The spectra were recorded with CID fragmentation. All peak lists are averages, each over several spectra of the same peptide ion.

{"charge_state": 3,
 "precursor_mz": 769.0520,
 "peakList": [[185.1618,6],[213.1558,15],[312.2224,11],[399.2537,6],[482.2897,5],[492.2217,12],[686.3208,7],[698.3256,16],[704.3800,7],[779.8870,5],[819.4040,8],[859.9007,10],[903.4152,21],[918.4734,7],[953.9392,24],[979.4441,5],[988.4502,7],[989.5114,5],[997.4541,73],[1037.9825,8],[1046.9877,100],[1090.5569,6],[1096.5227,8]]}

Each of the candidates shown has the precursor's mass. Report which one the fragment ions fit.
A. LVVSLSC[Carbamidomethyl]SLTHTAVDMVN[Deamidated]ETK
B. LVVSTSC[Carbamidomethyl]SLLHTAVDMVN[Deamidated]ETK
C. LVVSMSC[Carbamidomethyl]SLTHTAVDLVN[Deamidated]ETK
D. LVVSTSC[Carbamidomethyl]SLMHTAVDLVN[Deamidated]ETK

LVVSTSC[Carbamidomethyl]SLMHTAVDLVN[Deamidated]ETK, listed as D. In terms of matched b and y ions, the counts are 8 for A, 11 for B, 13 for C and 16 for D.

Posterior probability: 0.99
Assignments: {"y19^2": 1046.99, "y18^2": 997.45, "y17^2": 953.94, "y16^2": 903.42, "y19^3": 698.33, "b2": 213.16, "y4": 492.22, "b3": 312.22, "y15^2": 859.90, "y7": 819.40, "y20^2": 1096.52, "y19-H2O^2": 1037.98, "y18-H2O^2": 988.45, "y6": 704.38, "y8": 918.47, "b4": 399.25, "a2": 185.16, "y10": 1090.56, "y14^2": 779.89, "b5-H2O": 482.29, "y9": 989.51}